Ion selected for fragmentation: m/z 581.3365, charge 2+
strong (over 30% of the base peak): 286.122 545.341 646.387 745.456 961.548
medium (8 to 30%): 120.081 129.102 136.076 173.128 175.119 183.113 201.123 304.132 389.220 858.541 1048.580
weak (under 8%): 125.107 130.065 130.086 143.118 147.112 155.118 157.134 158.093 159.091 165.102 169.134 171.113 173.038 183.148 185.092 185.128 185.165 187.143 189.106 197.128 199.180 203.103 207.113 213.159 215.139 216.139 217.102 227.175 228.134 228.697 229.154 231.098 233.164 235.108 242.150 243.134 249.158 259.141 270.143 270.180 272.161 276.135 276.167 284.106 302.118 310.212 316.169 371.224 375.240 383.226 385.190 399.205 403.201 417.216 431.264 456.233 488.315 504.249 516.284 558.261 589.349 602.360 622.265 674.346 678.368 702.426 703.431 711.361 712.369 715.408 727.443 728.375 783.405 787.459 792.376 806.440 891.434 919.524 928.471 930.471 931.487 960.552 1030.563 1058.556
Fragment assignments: 143.118 int(GL-CO); 158.093 y1-NH3; 171.113 int(GL); 173.128 a2; 175.119 y1; 183.113 b2-H2O; 185.165 int(LV-CO); 189.106 int(CL-CO); 201.123 b2; 213.159 int(LV); 217.102 int(CL); 259.141 y2-NH3; 270.180 int(GLV); 272.161 int(TGL); 276.135 a3; 276.167 y2; 286.122 b3-H2O; 304.132 b3; 316.169 int(CLV); 389.220 a4; 399.205 b4-H2O; 403.201 int(SCLV); 417.216 b4; 488.315 y4; 516.284 b5; 545.341 y5; 646.387 y6; 727.443 y7-H2O; 745.456 y7; 858.541 y8; 961.548 y9; 1030.563 y10-H2O; 1048.580 y10
Call: LSCLVTGLVTR 0.99
PTMs: none; Mass error: -0.2 ppm; Cleavages seen: 9 of 10; Neutral mass: 1160.658 Da

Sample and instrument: The protease here was trypsin. Fragment spectra were generated by HCD and measured on Q Exactive HF.